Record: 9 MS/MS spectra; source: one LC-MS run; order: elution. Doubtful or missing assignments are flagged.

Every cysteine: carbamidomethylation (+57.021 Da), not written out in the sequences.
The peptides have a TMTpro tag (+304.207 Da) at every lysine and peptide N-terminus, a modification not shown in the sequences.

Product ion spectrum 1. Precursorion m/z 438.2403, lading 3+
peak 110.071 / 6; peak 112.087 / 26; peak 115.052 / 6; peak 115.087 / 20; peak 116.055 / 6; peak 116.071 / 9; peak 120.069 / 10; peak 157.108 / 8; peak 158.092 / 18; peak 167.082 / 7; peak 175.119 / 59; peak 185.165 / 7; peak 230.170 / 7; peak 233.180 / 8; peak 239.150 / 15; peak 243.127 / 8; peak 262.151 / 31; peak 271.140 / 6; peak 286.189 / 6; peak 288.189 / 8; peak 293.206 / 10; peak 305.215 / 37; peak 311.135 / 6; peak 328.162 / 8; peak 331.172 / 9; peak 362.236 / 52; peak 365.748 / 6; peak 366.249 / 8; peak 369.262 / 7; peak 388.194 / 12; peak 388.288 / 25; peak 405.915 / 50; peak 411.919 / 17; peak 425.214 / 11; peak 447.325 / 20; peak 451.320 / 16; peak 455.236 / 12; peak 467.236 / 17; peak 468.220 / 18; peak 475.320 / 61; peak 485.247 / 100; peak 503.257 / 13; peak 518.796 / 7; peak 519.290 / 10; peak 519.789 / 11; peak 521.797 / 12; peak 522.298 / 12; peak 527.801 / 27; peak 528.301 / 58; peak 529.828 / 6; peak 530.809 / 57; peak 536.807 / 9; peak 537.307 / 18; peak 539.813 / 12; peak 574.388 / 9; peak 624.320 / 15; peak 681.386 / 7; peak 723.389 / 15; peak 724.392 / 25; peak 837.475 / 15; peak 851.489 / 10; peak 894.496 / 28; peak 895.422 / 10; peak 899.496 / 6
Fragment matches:
485.247 y5-98
475.320 b2
175.119 y1
362.236 b1
305.215 cleaved tag
262.151 y2
112.087 immonium R-17
447.325 a2
158.092 y1-17
467.236 y8-18(2+)
388.194 y4-98
574.388 b3
331.172 y3-98
243.127 y5-98(2+)
157.108 y1-18
369.262 int LVR
365.748 b4(2+)
Potential peptides:
1) GLVRPGS[Phospho]SR [0.80]
2) GLVRPGSS[Phospho]R [0.20]
The doubt is over which residue is modified.

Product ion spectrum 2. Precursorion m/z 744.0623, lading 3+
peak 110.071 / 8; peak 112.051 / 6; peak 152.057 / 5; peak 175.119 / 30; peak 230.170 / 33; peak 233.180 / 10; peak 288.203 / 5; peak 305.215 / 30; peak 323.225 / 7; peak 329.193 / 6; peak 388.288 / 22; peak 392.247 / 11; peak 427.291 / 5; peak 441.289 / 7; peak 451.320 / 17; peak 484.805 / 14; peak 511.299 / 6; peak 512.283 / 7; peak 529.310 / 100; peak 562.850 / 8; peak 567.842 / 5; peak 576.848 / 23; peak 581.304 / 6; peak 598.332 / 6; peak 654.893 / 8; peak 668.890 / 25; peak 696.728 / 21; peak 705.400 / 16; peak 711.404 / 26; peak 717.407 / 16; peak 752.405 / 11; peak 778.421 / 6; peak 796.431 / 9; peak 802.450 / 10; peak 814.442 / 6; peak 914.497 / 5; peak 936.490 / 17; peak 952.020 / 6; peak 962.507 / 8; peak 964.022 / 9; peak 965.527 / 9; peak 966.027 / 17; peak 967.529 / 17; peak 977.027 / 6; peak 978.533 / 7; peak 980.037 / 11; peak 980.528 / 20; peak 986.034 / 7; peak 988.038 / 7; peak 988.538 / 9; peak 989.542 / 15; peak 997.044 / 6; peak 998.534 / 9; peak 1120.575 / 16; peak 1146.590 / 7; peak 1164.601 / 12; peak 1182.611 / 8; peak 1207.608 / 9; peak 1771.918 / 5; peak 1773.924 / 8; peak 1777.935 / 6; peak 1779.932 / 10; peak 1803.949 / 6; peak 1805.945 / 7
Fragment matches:
529.310 y5
175.119 y1
305.215 cleaved tag
711.404 parent-98(3+)
668.890 b8(2+)
576.848 b6(2+)
484.805 b4(2+)
1164.601 y12-98
392.247 b1
802.450 b11-98(2+)
796.431 y8-98
441.289 b3(2+)
512.283 y5-17
598.332 y6-98
511.299 y5-18
567.842 b6-18(2+)
288.203 y2
Potential peptides:
1) SGKSPSPSPTS[Phospho]PGSLR [0.85]
2) SGKSPS[Phospho]PSPTSPGSLR [0.05]
The doubt is over which residue is modified.
Modified residues: phosphorylation on S11
Error: -0.0 ppm
Residues the ladder does not order: G2-K3, P5-S6, P7-S8, P9-S11, P12-S14

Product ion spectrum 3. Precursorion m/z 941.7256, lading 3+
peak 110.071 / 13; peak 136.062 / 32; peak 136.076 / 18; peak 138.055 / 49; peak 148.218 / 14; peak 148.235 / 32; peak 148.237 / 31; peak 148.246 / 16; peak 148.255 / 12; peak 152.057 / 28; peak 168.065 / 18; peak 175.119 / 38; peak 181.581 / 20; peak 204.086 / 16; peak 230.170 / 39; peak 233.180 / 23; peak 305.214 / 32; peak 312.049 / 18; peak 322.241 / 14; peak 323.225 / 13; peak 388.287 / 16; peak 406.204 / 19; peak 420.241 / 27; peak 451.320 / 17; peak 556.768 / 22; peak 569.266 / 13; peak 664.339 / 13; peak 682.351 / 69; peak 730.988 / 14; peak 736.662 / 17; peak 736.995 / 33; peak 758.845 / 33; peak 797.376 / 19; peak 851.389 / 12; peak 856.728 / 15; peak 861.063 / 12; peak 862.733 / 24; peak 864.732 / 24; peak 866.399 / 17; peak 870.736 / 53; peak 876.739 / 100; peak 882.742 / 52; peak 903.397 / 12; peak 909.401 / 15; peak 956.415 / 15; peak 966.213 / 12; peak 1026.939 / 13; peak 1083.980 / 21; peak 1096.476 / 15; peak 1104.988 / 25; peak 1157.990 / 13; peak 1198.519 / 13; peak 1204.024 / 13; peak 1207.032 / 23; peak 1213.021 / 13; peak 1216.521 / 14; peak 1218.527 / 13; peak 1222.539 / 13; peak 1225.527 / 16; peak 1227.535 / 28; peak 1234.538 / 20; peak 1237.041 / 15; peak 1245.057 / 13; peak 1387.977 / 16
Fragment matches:
682.351 y6
175.119 y1
305.214 cleaved tag
420.241 b1
556.768 b8(2+)
797.376 y7
406.204 y4
136.076 immonium Y
866.399 y8-98
569.266 y5
664.339 y6-18
Potential peptides:
1) DGYGGSRDS[Phospho]YSSSRS[Phospho]DLYSSGR [0.20]
2) DGYGGSRDSYS[Phospho]SSRS[Phospho]DLYSSGR [0.10]
3) DGYGGSRDSYSS[Phospho]SRS[Phospho]DLYSSGR [0.10]
4) DGYGGSRDSY[Phospho]SSSRS[Phospho]DLYSSGR [0.10]
5) something unlisted [0.50]
The doubt is over which residue is modified.

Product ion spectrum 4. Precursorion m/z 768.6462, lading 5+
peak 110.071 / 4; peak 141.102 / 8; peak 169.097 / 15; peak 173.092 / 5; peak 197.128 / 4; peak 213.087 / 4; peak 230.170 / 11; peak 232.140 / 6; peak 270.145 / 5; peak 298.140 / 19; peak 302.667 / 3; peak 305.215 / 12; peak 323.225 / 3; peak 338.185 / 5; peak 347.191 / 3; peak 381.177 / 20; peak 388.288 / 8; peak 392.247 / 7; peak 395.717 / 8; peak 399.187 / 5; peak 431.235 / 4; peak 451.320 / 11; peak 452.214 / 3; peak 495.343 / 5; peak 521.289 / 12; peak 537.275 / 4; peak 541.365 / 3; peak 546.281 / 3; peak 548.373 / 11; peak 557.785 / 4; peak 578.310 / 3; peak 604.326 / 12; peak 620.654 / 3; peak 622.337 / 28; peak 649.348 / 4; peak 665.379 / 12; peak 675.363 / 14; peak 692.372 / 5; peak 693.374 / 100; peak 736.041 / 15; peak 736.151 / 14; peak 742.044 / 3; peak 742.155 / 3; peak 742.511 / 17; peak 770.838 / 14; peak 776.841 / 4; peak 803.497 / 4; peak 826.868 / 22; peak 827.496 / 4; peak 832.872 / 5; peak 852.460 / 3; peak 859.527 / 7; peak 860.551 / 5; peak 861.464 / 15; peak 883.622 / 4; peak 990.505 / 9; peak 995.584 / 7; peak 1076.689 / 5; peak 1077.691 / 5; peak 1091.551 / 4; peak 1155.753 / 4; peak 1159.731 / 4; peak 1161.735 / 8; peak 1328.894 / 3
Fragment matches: no ion series assigned
Potential peptides: no reliable match

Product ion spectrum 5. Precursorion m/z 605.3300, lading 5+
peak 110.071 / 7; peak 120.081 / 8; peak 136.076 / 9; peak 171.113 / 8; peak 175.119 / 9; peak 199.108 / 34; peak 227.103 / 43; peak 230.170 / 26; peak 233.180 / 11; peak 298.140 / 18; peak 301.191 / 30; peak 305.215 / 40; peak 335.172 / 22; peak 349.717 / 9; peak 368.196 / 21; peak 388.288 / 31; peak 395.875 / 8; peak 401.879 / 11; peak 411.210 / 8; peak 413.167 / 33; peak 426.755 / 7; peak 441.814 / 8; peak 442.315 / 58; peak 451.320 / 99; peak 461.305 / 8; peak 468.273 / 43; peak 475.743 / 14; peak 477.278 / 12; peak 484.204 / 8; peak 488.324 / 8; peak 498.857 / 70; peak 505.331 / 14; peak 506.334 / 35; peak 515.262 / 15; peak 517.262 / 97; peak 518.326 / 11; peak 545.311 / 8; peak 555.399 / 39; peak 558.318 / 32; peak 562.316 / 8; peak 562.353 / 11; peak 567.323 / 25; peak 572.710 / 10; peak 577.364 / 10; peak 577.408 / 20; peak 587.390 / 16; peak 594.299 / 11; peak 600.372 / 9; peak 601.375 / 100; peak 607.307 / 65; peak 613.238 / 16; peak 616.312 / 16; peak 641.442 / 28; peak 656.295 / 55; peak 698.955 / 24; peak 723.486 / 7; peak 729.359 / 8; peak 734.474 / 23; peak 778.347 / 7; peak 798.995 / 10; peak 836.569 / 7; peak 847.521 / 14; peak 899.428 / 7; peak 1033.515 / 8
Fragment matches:
601.375 b3-98
451.320 y1
517.262 b7-98(2+)
498.857 y3(2+)
442.315 y2(2+)
656.295 b9-18(2+)
227.103 int PE
305.215 cleaved tag
555.399 y4(2+)
199.108 int PT
413.167 int PEAD
301.191 b3-98(2+)
641.442 y6(2+)
698.955 y7(2+)
734.474 y8(2+)
298.140 int PEA
616.312 b9-98(2+)
847.521 y10(2+)
475.743 b6(2+)
798.995 y9(2+)
349.717 b4-98(2+)
1033.515 b7-98
484.204 int PEADA
729.359 b11-98(2+)
171.113 int PT-28
426.755 b6-98(2+)
778.347 b11(2+)
Potential peptides:
1) RAS[Phospho]PPGT[Phospho]PTPEADATLLKK [0.85]
2) RAS[Phospho]PPGTPT[Phospho]PEADATLLKK [0.10]
The doubt is over which residue is modified.
Modified residues: phosphorylation on S3 and phosphorylation on T7
Error: +0.4 ppm
Residues the ladder does not order: R1-G6, T7-T9, A14-T15

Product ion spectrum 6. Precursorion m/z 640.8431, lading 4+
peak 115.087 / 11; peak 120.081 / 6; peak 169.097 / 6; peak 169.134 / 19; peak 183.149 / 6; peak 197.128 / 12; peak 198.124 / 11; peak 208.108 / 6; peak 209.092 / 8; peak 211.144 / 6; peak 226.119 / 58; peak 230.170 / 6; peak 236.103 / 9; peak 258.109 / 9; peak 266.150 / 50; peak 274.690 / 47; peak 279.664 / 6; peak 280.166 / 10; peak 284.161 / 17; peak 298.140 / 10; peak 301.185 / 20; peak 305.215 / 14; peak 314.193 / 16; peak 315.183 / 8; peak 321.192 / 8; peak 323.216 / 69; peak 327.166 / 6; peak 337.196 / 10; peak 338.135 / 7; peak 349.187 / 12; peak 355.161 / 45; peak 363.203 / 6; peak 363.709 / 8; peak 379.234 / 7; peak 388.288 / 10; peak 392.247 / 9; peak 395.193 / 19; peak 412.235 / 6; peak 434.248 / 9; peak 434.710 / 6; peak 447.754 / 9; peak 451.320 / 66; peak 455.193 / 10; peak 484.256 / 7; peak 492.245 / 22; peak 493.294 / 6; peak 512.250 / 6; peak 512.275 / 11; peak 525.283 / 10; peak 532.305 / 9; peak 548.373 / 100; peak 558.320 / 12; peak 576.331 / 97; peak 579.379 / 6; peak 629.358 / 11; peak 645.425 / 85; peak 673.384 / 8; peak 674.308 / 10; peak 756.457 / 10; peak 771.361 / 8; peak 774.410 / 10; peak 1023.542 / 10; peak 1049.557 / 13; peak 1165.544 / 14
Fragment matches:
548.373 y2
576.331 b3-98
645.425 y3
323.216 y3(2+)
451.320 y1
226.119 int PQ
266.150 int PPA
274.690 y2(2+)
355.161 int PQE
492.245 int PPPAE
169.134 int PV-28
395.193 int PPAE
284.161 int PVS
305.215 cleaved tag
1165.544 b8
197.128 int PV
198.124 int PQ-28
674.308 b3
298.140 int PAE
756.457 y4-18
258.109 int QE
392.247 b1
673.384 b4-98
771.361 b4
363.203 int PPPA
211.144 int LP
493.294 b2
169.097 int PA
183.149 int LP-28
Potential peptides:
1) STT[Phospho]PPPAEPVSLPQEPPK [0.85]
2) something unlisted [0.15]
Modified residues: phosphorylation on T3
Error: -1.9 ppm
Residues the ladder does not order: P5-E8, P9-E15

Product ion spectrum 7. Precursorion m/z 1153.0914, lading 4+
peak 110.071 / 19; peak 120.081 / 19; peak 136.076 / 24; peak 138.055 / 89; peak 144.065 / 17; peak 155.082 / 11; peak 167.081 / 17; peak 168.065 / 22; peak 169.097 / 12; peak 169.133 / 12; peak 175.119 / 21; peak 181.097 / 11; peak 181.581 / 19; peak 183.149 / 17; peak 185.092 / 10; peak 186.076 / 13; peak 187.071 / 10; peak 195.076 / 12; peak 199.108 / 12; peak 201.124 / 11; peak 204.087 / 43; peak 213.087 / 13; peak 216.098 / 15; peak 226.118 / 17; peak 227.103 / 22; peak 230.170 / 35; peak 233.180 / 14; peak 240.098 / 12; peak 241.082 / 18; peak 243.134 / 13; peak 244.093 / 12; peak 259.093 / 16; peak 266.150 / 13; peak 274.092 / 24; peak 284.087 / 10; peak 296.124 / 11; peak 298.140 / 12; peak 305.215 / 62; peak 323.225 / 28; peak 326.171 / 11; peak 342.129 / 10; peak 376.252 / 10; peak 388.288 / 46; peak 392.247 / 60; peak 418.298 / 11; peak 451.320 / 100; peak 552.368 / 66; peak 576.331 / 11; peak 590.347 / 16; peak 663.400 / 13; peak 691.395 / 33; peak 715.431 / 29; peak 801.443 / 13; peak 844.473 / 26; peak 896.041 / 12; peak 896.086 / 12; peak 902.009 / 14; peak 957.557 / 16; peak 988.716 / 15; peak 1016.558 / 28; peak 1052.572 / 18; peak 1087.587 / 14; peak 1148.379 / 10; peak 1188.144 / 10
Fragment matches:
451.320 y1
552.368 y2
305.215 cleaved tag
392.247 b1
691.395 b4
715.431 y3
1016.558 b7
844.473 y4
136.076 immonium Y
590.347 b3
957.557 y5
1087.587 int PEKQWN
902.009 b11(2+)
663.400 a4
326.171 int PID
342.129 int DPE
Potential peptides:
1) SPTTPIDPEKQWNLAS[Phospho]PSEETLNEGEILEYTK [0.65]
2) SPTTPIDPEKQWNLASPS[Phospho]EETLNEGEILEYTK [0.15]
3) SPTTPIDPEKQWNLASPSEET[Phospho]LNEGEILEYTK [0.10]
The doubt is over which residue is modified.

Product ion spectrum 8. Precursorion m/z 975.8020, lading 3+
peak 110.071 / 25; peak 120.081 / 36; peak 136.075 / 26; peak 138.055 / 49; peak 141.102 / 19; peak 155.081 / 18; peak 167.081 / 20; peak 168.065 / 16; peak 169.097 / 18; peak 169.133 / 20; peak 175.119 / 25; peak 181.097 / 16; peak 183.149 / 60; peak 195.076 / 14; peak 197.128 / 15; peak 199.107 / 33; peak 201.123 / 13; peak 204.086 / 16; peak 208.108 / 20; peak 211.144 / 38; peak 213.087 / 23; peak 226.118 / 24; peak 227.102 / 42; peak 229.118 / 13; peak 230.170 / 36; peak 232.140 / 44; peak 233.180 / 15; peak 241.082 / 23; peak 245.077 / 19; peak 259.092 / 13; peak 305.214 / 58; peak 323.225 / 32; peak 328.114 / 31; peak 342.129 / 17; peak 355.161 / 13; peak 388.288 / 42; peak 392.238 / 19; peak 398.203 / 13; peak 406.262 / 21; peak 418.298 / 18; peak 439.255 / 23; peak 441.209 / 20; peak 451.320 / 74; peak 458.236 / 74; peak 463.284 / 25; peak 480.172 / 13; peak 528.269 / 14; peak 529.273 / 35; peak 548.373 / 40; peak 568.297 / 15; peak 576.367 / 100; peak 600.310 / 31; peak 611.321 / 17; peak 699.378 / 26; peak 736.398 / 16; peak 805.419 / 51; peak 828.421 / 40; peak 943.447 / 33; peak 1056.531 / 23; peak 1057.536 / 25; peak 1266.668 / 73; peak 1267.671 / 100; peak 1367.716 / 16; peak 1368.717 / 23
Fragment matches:
1267.671 y12 M+1
576.367 b3
458.236 y4
1266.668 y12
305.214 cleaved tag
805.419 b5-98
232.140 y2
828.421 y8
548.373 a3
529.273 y5
943.447 y9
600.310 y6
699.378 y7
463.284 b2
1057.536 y10 M+1
175.119 y1
439.255 int PLLD
1056.531 y10
1368.717 y13 M+1
406.262 b1
441.209 y4-17
342.129 int PED
736.398 b4
181.097 y3(2+)
1367.716 y13
568.297 int PLLDE
355.161 int APEG
Potential peptides:
1) TGLCS[Phospho]PEDNSLTPLLDEVAAPEGR [0.98]
Modified residues: phosphorylation on S5
Error: +1.5 ppm
Residues the ladder does not order: S5-L11, P13-L14

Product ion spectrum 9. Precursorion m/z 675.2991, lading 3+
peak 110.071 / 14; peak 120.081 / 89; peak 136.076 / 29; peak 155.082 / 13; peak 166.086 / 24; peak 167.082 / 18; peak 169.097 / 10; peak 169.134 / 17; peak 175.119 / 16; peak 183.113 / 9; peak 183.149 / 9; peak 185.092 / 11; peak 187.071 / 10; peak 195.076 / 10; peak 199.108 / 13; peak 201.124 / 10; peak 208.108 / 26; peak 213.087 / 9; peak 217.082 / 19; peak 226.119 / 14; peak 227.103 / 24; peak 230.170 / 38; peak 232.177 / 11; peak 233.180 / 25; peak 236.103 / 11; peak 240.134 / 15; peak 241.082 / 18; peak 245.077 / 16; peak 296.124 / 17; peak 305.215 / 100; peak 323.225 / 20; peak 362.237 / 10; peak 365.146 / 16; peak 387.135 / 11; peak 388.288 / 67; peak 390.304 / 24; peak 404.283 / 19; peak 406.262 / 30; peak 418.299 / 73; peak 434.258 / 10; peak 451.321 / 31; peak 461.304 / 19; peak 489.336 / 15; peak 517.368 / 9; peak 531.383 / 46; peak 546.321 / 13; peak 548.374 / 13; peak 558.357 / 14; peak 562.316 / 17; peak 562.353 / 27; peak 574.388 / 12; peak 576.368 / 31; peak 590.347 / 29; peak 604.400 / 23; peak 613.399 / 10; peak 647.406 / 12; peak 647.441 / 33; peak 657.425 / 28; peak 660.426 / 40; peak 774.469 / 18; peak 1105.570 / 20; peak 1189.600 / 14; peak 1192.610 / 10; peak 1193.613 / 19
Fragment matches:
305.215 cleaved tag
120.081 immonium F
418.299 b1
531.383 b2
660.426 b3
390.304 a1
166.086 y1
1105.570 b7
774.469 b4
387.135 int PEC
1192.610 b8
Potential peptides:
1) ILENSEDSS[Phospho]PECLF [0.95]
Modified residues: phosphorylation on S9
Error: -3.1 ppm
Residues the ladder does not order: S5-D7, S9-L13

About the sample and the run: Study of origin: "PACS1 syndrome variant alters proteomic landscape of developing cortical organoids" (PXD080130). Organism(s): Homo sapiens. The sample: material: cortical organoids. Protease: trypsin. The fragmentation method was HCD, and the measurements were made on Orbitrap Fusion Lumos.